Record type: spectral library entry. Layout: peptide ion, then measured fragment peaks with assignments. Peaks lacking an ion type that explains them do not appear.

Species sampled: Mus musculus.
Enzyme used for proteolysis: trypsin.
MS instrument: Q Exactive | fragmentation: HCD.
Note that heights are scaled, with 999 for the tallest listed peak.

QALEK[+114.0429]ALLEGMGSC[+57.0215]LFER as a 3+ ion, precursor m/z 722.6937
172.108 73 a2
175.119 147 y1
187.071 40 internal-EG
189.069 45 internal-GM
200.103 77 b2
243.133 115 internal-LE
304.159 41 y2
313.186 60 b3
314.181 53 internal-K[+114.0429]A
424.218 44 b4-18
427.266 77 internal-K[+114.0429]AL
443.226 43 internal-EK[+114.0429]A
451.230 196 y3
500.223 42 y8^2
564.313 127 y4
724.342 240 y5
738.376 78 b6-17
811.378 258 y6
851.464 82 b7-17
868.392 999 y7
999.438 168 y8
1056.459 801 y9
1150.608 56 b10-17
1185.496 435 y10
1298.586 51 y11
How sure: 99%

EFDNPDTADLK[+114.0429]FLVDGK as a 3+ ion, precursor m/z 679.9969
186.124 161 y2-18
204.134 886 y2
213.087 315 internal-PD
230.077 394 internal-DN
233.164 49 internal-FL-28
249.123 759 a2
259.107 462 b2-18
261.159 51 internal-FL
263.101 55 internal-FD
277.119 54 b2
296.124 70 internal-PDT-18
301.149 57 y3-18
314.133 214 internal-PDT
319.161 878 y3
374.136 239 b3-18
418.229 582 y4
460.765 125 y7^2
488.175 53 b4-18
500.198 248 internal-PDTAD
503.299 58 internal-LK[+114.0429]F
517.306 149 y8^2
531.315 376 y5
602.366 70 internal-K[+114.0429]FLV
613.284 52 internal-PDTADL
651.857 54 y11-18^2
661.362 119 y6-17
678.382 950 y6
757.898 338 y13-18^2
758.389 106 y13-17^2
766.902 999 y13^2
815.406 49 y14-17^2
920.522 379 y7
1033.601 152 y8
1148.630 291 y9
1219.670 183 y10
1320.723 133 y11
How sure: 99%

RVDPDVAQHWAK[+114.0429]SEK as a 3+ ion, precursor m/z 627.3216
147.113 248 y1
226.119 202 b4-17^2
363.185 220 y3
371.204 999 b3
500.254 772 y7^2
509.755 281 b9^2
583.284 918 b5
605.331 194 y4
676.364 568 y5
682.351 190 b6
753.389 297 b7
862.441 911 y6
881.445 947 b8
999.509 288 y7
How sure: 90%